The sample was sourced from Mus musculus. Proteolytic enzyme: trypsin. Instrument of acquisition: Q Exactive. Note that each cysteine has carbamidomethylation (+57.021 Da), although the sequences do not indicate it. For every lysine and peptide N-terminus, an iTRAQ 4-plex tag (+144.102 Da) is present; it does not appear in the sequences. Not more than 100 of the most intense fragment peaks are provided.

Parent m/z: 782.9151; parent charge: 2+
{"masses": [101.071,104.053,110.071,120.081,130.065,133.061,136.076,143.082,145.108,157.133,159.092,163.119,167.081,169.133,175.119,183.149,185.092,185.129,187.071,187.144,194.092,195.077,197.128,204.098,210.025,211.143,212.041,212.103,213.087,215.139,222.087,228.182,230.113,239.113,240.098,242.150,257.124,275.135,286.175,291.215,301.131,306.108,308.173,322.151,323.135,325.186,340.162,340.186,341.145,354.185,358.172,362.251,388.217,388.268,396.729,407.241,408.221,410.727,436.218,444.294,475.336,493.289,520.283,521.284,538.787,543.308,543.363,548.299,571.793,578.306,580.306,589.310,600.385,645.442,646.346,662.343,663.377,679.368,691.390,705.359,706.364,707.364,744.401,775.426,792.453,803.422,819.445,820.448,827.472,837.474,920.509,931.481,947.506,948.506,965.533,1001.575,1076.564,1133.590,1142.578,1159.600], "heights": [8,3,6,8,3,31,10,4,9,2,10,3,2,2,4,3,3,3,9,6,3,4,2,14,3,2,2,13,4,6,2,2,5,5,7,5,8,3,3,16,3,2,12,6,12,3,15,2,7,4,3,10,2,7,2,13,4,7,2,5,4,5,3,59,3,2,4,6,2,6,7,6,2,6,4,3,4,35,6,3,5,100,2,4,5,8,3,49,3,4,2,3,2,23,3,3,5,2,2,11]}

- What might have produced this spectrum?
  YVNWIQQTIAAN (99%)

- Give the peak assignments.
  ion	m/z
immonium Q	101.071
y1	133.061
immonium Y	136.076
internal AA	143.082
intact tag	145.108
internal IA-CO	157.133
immonium W	159.092
internal IA	185.129
y2-NH3	187.071
internal TI-CO	187.144
internal TI-H2O	197.128
y2	204.098
internal QT-H2O	212.103
internal TI	215.139
internal QT	230.113
internal IQ	242.150
y3-H2O	257.124
y3	275.135
internal TIA	286.175
internal NW	301.131
b1	308.173
internal QQT-H2O	340.162
internal QQT	358.172
y4	388.217
b2	407.241
a3	493.289
b3	521.284
a4	679.368
b4	707.364
a5	792.453
b5-NH3	803.422
b5	820.448
a6	920.509
b6-NH3	931.481
b6	948.506
b7	1076.564
b8-H2O	1159.600

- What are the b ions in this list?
  b1, b2, b3, b4, b5, b6 and b7.

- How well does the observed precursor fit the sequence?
  The theoretical value, m/z 782.9156, yields a relative error of -0.7 ppm.

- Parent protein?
  Trypsin (P00761, Sus scrofa), residues 220 to 231; number of other genes with the same peptide: 1.

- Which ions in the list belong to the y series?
  y1, y2, y3 and y4.